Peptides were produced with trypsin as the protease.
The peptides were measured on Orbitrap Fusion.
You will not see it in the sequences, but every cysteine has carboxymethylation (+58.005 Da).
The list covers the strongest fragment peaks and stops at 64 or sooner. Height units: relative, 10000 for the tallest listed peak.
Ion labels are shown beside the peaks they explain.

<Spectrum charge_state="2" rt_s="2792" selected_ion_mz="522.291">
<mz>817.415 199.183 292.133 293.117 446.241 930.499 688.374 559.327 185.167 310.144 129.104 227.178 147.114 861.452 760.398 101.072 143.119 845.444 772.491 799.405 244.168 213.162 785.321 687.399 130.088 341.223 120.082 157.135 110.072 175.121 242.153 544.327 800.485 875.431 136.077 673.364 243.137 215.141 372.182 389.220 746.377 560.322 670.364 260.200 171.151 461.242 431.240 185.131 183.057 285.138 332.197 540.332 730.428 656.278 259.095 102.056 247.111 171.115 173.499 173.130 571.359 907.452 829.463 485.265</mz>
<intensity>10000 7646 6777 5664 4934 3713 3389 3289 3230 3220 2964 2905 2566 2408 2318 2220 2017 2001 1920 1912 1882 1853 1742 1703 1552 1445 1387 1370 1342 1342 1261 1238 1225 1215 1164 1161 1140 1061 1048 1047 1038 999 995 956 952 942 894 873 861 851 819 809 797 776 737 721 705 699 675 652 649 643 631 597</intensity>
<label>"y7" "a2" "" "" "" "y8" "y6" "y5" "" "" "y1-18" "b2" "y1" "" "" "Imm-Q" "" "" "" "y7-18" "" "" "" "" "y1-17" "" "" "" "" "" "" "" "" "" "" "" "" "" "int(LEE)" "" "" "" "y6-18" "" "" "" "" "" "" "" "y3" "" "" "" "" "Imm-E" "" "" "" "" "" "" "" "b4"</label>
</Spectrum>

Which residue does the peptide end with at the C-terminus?
Lysine, symbol K.

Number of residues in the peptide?
It has 9 residues.

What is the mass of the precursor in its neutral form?
Subtract 1.00728 from the m/z and multiply the result by 2: 1042.567 Da.

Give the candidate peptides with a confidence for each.
LLEENIGQK
Estimated probability: 0.98
Other possibilities: none found

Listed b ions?
b2 and b4.

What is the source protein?
Uncharacterized protein (A0A4X1V712), residues 30 to 38 (shared; other genes: 4).

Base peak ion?
The m/z 817.415 peak is y7, meaning the last 7 residues (EENIGQK), charge 1+.

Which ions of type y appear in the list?
y1, y3, y5, y6, y7 and y8.